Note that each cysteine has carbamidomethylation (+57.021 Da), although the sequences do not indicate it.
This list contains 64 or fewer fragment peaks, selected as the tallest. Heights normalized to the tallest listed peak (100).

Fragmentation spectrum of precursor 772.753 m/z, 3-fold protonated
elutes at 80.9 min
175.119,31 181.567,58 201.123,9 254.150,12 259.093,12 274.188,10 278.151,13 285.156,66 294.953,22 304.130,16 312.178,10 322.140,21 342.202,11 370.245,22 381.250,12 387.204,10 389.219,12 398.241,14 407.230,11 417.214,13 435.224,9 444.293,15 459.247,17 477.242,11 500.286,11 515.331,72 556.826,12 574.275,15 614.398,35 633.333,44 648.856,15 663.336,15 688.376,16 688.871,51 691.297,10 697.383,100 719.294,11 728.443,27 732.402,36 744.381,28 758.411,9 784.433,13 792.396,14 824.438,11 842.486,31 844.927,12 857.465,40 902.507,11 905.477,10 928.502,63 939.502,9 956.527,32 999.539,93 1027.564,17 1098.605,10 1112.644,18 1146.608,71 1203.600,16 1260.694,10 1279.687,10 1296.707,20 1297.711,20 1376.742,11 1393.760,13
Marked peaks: 175.119 -> y_1; 274.188 -> y_2; 444.293 -> y_3; 515.331 -> y_4; 614.398 -> y_5; 728.443 -> y_6; 842.486 -> y_7; 956.527 -> y_8; 1027.564 -> y_9; 1098.605 -> y_10; 1296.707 -> y_12; 648.856 -> y_12²⁺; 1393.760 -> y_13; 697.383 -> y_13²⁺; 322.140 -> b_3; 435.224 -> b_4; 663.336 -> b_6; 939.502 -> y_8-NH3; 1279.687 -> y_12-NH3; 1376.742 -> y_13-NH3; 688.376 -> y_13-H2O²⁺; 688.871 -> y_13-NH3²⁺; 304.130 -> b_3-H2O; 417.214 -> b_4-H2O; 758.411 -> b_7-H2O; 905.477 -> b_8-H2O; 407.230 -> a_4; 285.156 -> int(NVA); 342.202 -> int(IID); 1297.711 -> y_12 13C
Sequence: YGTIIDIFPPTAANNNVAK[+42.0106]VR
Confidence in the match: near certain
Monoisotopic mass: 2315.2274 Da; Backbone bonds with an ion: 15 of 20; Species: Saccharomyces cerevisiae

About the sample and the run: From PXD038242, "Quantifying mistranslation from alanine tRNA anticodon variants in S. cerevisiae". Species sampled: Saccharomyces cerevisiae. The digestion used trypsin. The fragmentation method was HCD, and the measurements were made on Orbitrap Eclipse.